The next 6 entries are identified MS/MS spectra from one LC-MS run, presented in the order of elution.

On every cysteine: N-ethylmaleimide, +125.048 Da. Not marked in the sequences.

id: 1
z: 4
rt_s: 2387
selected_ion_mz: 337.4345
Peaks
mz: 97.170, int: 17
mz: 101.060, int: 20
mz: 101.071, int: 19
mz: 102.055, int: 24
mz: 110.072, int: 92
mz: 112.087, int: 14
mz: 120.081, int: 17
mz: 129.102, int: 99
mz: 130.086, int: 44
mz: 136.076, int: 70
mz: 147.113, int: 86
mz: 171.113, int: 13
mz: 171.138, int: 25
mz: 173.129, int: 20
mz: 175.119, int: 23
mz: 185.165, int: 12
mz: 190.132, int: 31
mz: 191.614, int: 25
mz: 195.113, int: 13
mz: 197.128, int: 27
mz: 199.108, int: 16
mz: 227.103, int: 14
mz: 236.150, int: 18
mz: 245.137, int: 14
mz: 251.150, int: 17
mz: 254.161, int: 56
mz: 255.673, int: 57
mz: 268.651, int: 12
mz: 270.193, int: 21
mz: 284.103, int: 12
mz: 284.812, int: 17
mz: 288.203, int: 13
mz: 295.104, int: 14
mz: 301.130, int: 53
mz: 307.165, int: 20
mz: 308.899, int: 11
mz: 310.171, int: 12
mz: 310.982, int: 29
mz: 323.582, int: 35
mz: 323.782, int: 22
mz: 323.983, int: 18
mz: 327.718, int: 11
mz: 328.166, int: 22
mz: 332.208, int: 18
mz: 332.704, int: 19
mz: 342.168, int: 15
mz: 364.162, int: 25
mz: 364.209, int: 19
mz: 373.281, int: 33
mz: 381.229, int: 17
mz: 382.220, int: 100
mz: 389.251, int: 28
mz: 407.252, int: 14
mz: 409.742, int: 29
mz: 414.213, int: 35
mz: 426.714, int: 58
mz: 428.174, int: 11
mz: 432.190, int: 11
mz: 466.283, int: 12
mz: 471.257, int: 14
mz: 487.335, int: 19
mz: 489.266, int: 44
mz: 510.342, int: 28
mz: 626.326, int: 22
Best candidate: RPQLPEHPGTSK
Posterior probability: 0.99
Mass error: -1.0 ppm | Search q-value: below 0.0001
Explained peaks:
- 147.11: y1
- 489.27: y5
- 245.14: y5++
- 626.33: y6
- 426.71: y8++
- 284.81: y8+++
- 254.16: b2
- 382.22: b3
- 191.61: b3++
- 129.10: y1-H2O
- 130.09: y1-NH3
- 471.26: y5-H2O
- 236.15: b2-H2O
- 364.21: b3-H2O
- 364.16: internal PEH
- 101.07: Imm-Q
- 102.06: Imm-E
- 110.07: Imm-H
- 112.09: Imm-R-NH3

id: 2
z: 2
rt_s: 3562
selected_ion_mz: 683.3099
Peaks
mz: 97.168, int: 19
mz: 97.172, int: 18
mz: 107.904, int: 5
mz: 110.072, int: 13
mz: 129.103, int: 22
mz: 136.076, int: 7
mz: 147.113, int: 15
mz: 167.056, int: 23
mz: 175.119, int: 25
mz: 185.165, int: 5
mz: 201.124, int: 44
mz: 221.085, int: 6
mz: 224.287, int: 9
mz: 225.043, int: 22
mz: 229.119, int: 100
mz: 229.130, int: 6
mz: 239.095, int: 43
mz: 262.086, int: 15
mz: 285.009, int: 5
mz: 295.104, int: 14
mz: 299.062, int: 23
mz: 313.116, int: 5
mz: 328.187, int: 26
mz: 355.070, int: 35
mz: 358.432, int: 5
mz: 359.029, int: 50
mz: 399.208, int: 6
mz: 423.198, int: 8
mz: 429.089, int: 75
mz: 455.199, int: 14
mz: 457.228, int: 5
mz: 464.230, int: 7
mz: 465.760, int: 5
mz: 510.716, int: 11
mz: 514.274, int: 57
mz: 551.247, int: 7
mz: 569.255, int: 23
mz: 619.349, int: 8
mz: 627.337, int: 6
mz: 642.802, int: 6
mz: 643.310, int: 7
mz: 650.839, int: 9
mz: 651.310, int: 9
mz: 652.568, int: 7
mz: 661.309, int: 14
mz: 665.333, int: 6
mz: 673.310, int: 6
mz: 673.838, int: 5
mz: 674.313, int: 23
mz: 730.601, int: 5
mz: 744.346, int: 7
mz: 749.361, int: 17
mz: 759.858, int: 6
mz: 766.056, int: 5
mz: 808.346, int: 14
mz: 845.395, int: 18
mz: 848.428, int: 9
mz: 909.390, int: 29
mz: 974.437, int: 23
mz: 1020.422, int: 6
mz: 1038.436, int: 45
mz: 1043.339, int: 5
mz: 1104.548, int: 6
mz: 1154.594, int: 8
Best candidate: DLVETM[Oxidation]M[Oxidation]PQNR
Posterior probability: 0.99
Mass error: -0.9 ppm | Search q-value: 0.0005
Explained peaks:
- 175.12: y1
- 514.27: y4
- 661.31: y5
- 808.35: y6
- 909.39: y7
- 455.20: y7++
- 1038.44: y8
- 569.26: y9++
- 229.12: b2
- 328.19: b3
- 457.23: b4
- 399.21: y3-H2O
- 744.35: y6-CH4SO
- 845.40: y7-CH4SO
- 423.20: y7-CH4SO++
- 974.44: y8-CH4SO
- 1020.42: y8-H2O
- 510.72: y8-H2O++
- 201.12: a2
- 651.31: prec-CH4SO++

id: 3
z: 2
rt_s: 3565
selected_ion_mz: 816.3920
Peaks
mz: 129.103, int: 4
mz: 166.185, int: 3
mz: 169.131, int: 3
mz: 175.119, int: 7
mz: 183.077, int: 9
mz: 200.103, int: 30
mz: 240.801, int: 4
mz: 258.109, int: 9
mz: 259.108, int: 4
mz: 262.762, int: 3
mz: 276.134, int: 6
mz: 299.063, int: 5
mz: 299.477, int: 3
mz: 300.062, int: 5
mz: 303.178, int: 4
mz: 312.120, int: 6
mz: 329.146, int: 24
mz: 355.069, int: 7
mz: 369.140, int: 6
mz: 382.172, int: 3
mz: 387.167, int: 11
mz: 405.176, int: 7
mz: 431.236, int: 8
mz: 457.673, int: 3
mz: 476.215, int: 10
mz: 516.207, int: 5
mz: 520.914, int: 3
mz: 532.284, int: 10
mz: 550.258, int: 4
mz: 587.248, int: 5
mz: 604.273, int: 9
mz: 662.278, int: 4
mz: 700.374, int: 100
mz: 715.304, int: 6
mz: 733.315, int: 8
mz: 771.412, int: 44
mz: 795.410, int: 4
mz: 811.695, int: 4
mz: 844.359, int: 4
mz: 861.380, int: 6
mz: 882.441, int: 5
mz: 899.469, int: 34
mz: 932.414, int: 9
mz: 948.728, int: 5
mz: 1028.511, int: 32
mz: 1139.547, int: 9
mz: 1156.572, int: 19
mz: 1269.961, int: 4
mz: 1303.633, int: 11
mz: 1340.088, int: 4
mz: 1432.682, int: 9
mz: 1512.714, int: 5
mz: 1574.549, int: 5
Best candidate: AQEFQEQAPATQQR
Posterior probability: 0.99
Mass error: -0.3 ppm | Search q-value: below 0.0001
Explained peaks:
- 175.12: y1
- 303.18: y2
- 431.24: y3
- 532.28: y4
- 700.37: y6
- 771.41: y7
- 899.47: y8
- 1028.51: y9
- 1156.57: y10
- 1303.63: y11
- 1432.68: y12
- 200.10: b2
- 329.15: b3
- 476.22: b4
- 604.27: b5
- 733.32: b6
- 861.38: b7
- 932.41: b8
- 882.44: y8-NH3
- 1139.55: y10-NH3
- 183.08: b2-NH3
- 312.12: b3-NH3
- 587.25: b5-NH3
- 715.30: b6-H2O
- 258.11: internal QE
- 276.13: internal FQ
- 387.17: internal QEF-H2O
- 405.18: internal QEF

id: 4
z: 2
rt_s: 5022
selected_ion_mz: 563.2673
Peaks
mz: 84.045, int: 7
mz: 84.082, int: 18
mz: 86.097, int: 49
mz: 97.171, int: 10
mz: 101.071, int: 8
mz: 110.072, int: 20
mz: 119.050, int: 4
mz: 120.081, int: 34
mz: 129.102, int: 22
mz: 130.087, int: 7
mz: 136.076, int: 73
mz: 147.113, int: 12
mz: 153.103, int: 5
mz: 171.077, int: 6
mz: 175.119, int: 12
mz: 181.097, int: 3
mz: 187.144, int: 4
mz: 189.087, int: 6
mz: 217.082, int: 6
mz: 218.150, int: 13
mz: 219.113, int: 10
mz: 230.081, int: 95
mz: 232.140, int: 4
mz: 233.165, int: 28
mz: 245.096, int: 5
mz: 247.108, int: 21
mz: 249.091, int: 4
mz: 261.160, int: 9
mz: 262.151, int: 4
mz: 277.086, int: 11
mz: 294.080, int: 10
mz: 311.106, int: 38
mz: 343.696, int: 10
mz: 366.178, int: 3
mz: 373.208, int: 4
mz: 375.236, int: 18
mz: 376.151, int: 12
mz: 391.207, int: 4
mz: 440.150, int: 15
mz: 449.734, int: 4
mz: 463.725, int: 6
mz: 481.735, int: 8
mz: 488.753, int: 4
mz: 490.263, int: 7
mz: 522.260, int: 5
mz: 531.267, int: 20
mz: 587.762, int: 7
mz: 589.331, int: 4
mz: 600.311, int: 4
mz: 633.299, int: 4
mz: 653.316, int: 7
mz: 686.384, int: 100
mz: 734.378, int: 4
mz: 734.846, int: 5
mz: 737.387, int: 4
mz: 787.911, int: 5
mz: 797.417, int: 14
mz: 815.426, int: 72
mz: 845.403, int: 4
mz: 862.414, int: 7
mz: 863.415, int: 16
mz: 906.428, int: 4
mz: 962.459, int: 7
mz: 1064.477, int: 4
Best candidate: YM[Oxidation]EPVDLSR
Posterior probability: 0.99
Mass error: +2.5 ppm | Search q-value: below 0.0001
Explained peaks:
- 175.12: y1
- 262.15: y2
- 375.24: y3
- 490.26: y4
- 589.33: y5
- 686.38: y6
- 343.70: y6++
- 815.43: y7
- 962.46: y8
- 481.74: y8++
- 311.11: b2
- 440.15: b3
- 797.42: y7-H2O
- 449.73: y8-CH4SO++
- 247.11: b2-CH4SO
- 376.15: b3-CH4SO
- 531.27: prec-CH4SO++
- 249.09: internal M[Oxidation]E-CO
- 277.09: internal M[Oxidation]E
- 84.05: Imm-E-H2O
- 86.10: Imm-L/I
- 136.08: Imm-Y

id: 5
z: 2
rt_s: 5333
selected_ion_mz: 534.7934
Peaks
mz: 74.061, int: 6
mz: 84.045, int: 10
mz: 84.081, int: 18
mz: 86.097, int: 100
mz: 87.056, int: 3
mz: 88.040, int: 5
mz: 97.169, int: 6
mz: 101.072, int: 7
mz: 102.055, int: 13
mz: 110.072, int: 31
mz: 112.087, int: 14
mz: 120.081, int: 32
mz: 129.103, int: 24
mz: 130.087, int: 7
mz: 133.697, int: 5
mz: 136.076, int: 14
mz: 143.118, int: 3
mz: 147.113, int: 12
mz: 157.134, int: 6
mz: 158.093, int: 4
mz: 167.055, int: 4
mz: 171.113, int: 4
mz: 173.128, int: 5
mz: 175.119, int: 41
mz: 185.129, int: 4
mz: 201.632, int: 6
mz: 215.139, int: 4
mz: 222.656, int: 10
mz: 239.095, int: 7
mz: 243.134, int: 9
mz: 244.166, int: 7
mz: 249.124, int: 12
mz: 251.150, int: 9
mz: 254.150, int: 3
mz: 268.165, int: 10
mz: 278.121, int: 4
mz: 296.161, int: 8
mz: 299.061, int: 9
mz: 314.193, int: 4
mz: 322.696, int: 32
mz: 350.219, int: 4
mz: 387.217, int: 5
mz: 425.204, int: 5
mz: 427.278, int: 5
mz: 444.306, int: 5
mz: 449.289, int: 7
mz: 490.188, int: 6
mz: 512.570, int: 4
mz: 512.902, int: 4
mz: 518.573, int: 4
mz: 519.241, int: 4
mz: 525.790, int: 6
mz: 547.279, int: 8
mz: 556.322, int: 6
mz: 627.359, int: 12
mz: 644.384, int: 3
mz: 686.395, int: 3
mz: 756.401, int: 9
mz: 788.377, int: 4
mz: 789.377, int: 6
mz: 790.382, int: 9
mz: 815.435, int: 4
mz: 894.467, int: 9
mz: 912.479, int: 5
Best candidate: [Gln->pyro-Glu]-QAIEAEIRR
Posterior probability: 0.98
Mass error: -0.1 ppm | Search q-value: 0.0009
Explained peaks:
- 175.12: y1
- 444.31: y3
- 644.38: y5
- 322.70: y5++
- 387.22: y6++
- 296.16: b3
- 425.20: b4
- 894.47: b8
- 158.09: y1-NH3
- 314.19: y2-NH3
- 427.28: y3-NH3
- 556.32: y4-NH3
- 627.36: y5-NH3
- 756.40: y6-NH3
- 84.05: a1
- 268.17: a3
- 525.79: prec-H2O++
- 157.13: internal AI-CO
- 185.13: internal AI
- 215.14: internal IE-CO
- 243.13: internal IE
- 86.10: Imm-L/I
- 101.07: Imm-Q
- 102.06: Imm-E
- 112.09: Imm-R-NH3

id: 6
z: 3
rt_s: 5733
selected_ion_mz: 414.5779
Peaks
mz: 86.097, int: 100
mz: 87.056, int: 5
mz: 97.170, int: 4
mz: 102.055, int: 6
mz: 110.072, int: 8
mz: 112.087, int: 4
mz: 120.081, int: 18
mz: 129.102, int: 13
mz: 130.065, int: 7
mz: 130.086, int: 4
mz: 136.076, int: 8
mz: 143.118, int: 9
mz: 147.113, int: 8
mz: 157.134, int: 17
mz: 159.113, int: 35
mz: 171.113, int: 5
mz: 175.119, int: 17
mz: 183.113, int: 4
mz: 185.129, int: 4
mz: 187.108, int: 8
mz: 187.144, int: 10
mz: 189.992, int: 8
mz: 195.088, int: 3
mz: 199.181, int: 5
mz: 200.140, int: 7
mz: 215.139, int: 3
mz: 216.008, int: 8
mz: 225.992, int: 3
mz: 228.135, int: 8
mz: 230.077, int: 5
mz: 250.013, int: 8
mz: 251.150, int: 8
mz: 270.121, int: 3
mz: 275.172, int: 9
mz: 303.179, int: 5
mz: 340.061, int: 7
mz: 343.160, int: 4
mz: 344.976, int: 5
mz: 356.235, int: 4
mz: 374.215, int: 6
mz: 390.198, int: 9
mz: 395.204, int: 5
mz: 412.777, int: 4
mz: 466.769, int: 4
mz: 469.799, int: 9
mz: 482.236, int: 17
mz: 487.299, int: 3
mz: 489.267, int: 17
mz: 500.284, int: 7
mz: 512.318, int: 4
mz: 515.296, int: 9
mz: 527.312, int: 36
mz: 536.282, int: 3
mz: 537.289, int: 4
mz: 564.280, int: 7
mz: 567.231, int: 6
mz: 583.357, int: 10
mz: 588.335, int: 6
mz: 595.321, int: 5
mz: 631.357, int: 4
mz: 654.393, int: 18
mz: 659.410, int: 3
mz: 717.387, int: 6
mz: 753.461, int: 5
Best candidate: LRIEAAVVDGAK
Posterior probability: 0.99
Mass error: -1.7 ppm | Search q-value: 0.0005
Explained peaks:
- 147.11: y1
- 275.17: y3
- 390.20: y4
- 489.27: y5
- 588.34: y6
- 512.32: b4
- 583.36: b5
- 654.39: b6
- 753.46: b7
- 129.10: y1-H2O
- 130.09: y1-NH3
- 200.14: y2-H2O
- 343.16: internal VDGA
- 86.10: Imm-L/I
- 102.06: Imm-E
- 112.09: Imm-R-NH3

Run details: Sample species: Drosophila melanogaster. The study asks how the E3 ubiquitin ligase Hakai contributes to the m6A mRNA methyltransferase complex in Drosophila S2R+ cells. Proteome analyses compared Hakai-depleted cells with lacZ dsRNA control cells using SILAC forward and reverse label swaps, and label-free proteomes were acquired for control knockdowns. Sample conditions: strain: S2R+; material: cells; genotype: control knockdown (lacZ dsRNA). Proteins were digested with trypsin. Recorded with HCD fragmentation (instrument: Q Exactive Plus).